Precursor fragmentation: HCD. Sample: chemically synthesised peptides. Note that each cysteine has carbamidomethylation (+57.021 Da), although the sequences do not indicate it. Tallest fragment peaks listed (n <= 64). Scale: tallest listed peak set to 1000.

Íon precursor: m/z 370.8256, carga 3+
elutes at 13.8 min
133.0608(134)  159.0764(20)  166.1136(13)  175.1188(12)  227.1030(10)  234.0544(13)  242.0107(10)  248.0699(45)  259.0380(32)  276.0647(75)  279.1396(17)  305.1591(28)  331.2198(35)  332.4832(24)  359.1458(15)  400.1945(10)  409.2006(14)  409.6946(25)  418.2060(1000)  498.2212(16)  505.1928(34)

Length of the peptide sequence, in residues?
Its length is 8 residues.

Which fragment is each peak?
175.1188 y1
331.2198 y2
166.1136 y2(2+)
305.1591 y4(2+)
418.2060 y6(2+)
279.1396 y6(3+)
498.2212 y7(2+)
332.4832 y7(3+)
276.0647 b2
409.2006 y6-H2O(2+)
409.6946 y6-NH3(2+)
248.0699 a2
227.1030 int(PE)
505.1928 int(PEYD)

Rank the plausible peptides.
- DCPEYDRR, probability 99%